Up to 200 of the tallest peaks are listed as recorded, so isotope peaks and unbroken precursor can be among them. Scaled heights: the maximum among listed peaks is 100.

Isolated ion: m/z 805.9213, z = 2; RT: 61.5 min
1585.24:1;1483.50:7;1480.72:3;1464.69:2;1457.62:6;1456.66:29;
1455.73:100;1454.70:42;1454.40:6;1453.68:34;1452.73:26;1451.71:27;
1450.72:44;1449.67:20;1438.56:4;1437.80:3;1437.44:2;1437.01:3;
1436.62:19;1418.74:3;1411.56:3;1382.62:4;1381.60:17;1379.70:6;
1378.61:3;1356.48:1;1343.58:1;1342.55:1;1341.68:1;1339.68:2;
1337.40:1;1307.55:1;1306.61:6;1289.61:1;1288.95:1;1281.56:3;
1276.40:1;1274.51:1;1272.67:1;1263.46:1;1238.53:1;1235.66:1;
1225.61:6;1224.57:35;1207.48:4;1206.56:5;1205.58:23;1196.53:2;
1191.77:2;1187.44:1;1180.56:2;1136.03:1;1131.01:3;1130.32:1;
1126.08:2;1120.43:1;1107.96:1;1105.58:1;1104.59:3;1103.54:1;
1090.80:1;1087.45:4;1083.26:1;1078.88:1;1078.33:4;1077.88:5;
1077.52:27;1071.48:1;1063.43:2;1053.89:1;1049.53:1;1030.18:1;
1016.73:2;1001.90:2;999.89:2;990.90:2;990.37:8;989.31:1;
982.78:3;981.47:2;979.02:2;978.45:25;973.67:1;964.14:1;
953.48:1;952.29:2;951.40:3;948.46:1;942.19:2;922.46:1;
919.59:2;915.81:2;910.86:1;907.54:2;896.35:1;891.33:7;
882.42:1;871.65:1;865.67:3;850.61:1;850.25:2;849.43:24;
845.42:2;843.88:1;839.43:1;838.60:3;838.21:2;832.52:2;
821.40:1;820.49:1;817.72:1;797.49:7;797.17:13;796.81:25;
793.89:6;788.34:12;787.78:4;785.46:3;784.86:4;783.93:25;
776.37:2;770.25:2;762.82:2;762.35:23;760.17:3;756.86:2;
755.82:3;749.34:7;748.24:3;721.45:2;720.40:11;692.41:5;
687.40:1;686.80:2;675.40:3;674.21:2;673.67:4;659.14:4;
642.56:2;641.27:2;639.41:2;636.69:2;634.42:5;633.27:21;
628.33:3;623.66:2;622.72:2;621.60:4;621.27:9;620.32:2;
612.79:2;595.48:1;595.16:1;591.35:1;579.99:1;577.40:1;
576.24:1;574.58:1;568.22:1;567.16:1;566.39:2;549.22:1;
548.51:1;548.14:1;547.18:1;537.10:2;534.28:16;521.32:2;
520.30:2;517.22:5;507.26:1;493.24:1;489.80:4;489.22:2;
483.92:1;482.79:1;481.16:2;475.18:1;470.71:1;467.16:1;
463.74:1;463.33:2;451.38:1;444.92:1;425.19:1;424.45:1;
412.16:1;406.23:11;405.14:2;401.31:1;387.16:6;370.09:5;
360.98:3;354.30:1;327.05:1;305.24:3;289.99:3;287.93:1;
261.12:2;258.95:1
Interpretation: [TMTpro]-TTNVEEVFPDR, probability 0.99
Modified residues: a TMTpro tag on the N-terminus | Elemental formula: C64[13C]7H112N16[15N]2O24 | Monoisotopic mass: 1609.8272 Da | Mass error: +0.5 ppm | Matched intensity: 32% | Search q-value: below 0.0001 | From protein: Glycerophosphoryl diester phosphodiesterase (KY5_1899, A0A291Q610) | Residues the ladder does not order: none
Peak labels:
- y2, 289.99
- y3-NH3, 370.09
- y3, 387.16
- b1, 406.23
- y4-NH3, 517.22
- y4, 534.28
- b3, 621.27
- y5, 633.27
- y5 13C, 634.42
- a4, 692.41
- b4, 720.40
- b4 13C, 721.45
- y6, 762.35
- precursor-H2O 2+, 796.81
- b5, 849.43
- b5 13C, 850.25
- y7, 891.33
- b6, 978.45
- y8, 990.37
- b7, 1077.52
- y9-NH3, 1087.45
- y9, 1104.59
- y9 13C, 1105.58
- y10, 1205.58
- b8, 1224.57
- b8 13C, 1225.61
- b10-H2O, 1418.74
- b10, 1436.62

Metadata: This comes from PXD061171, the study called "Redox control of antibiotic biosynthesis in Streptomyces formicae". Species of origin: Streptomyces formicae. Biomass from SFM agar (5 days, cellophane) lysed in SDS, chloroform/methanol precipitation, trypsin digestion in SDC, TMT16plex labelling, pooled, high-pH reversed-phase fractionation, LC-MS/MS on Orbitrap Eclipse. Experimental condition: material: whole-cell biomass; medium: SFM agar; time: 5 days growth. Proteolysis: trypsin. Fragment spectra were generated by CID and measured on Orbitrap Eclipse. Fragment tolerance: 0.5 m/z.